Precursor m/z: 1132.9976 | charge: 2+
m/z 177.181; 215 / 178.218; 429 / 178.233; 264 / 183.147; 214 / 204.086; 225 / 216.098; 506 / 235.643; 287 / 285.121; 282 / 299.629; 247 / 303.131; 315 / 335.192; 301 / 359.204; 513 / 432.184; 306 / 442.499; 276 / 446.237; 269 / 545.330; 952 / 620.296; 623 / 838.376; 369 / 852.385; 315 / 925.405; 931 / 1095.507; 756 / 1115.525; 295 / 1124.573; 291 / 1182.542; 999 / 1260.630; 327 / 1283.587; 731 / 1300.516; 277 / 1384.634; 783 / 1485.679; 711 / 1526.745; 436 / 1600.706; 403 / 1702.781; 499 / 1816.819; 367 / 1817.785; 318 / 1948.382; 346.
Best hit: SQSFNTDTTTSGISSMSSSPSR
Match confidence: 0.99
Competing matches: n/a
Mods: none
Molecular formula: C89H145N27O40S
Calculated monoisotopic mass: 2263.9863 Da
Mass error: -2.5 ppm
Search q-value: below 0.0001
Protein: Rapamycin-insensitive companion of mTOR (RICTOR, Q6R327)
Location: 1217-1238
Taxon: Homo sapiens
Measured neutral mass: 2263.981 Da
Order not fixed by the main ion series: S1-Q2, F4-T6, G12-I13, S15-M16, P20-R22
Peak labels: b(2) (216.098), b(3)-18 (285.121), b(3) (303.131), y(3) (359.204), b(4)-18 (432.184), y(4) (446.237), y(6) (620.296), y(8) (838.376), y(9) (925.405), y(11) (1095.507), y(12) (1182.542), y(13) (1283.587), y(14) (1384.634), y(15) (1485.679), y(16) (1600.706)

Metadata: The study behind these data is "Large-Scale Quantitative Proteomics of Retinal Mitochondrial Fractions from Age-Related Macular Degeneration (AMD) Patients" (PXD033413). Taxon: Homo sapiens. Recorded for this sample: material: retinal pigment epithelium, organelle-enriched fraction; clinical group: early AMD (Minnesota Grading System stage 2). Enzyme: trypsin. The instrument in this experiment was Orbitrap Fusion Lumos.